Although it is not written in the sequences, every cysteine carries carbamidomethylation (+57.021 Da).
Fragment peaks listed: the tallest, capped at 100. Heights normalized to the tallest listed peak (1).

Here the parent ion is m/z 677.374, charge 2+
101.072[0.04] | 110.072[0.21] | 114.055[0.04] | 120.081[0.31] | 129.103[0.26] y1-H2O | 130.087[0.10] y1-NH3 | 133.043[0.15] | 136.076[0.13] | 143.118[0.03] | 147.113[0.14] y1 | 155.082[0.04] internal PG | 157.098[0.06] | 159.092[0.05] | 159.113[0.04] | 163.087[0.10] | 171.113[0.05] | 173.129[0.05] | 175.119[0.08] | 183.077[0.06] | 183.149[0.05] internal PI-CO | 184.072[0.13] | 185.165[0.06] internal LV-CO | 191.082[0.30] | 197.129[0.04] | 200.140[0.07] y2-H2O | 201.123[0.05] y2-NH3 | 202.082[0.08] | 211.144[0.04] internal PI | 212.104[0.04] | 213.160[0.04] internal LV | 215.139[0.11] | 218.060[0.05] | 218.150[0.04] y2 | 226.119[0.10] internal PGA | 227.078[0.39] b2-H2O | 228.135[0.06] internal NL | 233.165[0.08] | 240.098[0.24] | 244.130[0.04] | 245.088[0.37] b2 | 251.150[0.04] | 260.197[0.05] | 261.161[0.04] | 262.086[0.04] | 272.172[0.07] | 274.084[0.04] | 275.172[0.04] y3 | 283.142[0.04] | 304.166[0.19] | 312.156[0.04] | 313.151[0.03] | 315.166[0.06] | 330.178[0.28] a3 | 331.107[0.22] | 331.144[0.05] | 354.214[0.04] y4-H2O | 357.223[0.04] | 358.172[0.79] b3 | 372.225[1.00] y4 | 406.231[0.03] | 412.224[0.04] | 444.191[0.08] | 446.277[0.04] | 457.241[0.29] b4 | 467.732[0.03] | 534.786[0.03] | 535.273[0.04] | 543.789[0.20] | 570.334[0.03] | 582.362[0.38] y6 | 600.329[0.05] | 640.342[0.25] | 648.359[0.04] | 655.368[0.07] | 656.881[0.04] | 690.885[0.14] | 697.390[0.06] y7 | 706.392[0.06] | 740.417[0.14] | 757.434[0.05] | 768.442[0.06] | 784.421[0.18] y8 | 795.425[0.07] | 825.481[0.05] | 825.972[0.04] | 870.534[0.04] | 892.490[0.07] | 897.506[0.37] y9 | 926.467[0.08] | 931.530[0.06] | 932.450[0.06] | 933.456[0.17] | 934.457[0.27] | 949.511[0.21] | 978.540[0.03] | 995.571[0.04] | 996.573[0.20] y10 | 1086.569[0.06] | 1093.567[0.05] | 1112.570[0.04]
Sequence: [Carbamyl]-SNLVISDPIPGAK
Probability correct: 99%
Modifications: carbamylation on the N-terminus | Molecular formula: C59H100N16O20 | Calculated monoisotopic mass: 1352.7300 Da | Explained intensity: 47% | Protein's organism: Homo sapiens | Observed mass: 1352.733 Da

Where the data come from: The sample material stems from Homo sapiens. Sample conditions: material: cell line; strain: SNU119. Digestion of the proteins employed trypsin. Precursor fragmentation: HCD.